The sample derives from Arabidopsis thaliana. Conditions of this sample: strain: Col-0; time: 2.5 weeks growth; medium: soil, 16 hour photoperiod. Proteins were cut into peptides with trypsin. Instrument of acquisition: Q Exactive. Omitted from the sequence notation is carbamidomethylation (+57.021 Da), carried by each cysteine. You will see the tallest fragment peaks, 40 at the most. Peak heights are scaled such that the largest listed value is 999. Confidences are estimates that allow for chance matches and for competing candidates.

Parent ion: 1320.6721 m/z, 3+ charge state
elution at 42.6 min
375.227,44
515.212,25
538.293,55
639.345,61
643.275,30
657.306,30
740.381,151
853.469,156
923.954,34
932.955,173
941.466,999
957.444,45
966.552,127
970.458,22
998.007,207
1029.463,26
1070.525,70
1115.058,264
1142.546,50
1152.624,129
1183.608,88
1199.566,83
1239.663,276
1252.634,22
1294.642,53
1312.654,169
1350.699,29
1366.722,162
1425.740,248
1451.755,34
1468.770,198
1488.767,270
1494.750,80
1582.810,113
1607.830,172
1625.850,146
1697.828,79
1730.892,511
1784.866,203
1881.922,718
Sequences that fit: unidentified
Neutral mass: 3958.994 Da